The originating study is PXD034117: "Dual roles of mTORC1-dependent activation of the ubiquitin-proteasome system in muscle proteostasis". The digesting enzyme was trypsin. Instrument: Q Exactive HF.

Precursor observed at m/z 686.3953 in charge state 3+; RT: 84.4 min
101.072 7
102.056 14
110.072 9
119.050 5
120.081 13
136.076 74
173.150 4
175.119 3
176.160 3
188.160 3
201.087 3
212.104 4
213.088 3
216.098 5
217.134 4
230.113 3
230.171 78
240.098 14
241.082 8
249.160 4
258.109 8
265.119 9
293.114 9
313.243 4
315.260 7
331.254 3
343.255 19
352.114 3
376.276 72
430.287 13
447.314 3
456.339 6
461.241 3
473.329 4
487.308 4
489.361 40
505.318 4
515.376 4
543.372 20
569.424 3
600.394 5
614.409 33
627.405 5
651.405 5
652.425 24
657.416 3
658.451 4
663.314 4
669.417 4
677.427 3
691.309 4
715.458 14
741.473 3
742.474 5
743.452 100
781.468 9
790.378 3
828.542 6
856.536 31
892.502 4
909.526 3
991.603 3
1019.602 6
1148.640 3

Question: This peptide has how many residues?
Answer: It contains 13 residues.

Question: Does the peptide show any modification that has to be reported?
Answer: Yes. Reportable: a TMT 6/10/11-plex tag on the N-terminus and a TMT 6/10/11-plex tag on K13.

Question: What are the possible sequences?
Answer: [+229.1629]-LSLAEIYEQEYLK[+229.1629] - 99%

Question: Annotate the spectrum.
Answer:
y1+ 376.28
y2+ 489.36
y3+ 652.43
y4+ 781.47
y5+ 909.53
b1+ 343.26
b2+ 430.29
b3+ 543.37
b4+ 614.41
b5+ 743.45
b6+ 856.54
b7+ 1019.60
b8+ 1148.64
y5-NH3+ 892.50
a1+ 315.26
a3+ 515.38
a5+ 715.46
a6+ 828.54
a7+ 991.60
AE internal 201.09
EQ-CO internal 230.11
EQ-H2O internal 240.10
EQ internal 258.11
YE-CO internal 265.12
YE internal 293.11
Imm-Q 101.07
Imm-E 102.06
Imm-Y 136.08
intact tag 230.17

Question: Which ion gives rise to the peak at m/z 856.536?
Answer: The signal at m/z 856.536 corresponds to b6+, namely the first 6 residues (LSLAEI), charge 1+.

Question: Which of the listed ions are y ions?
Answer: y1, y2, y3, y4 and y5.

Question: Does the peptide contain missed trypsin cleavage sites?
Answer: None were missed.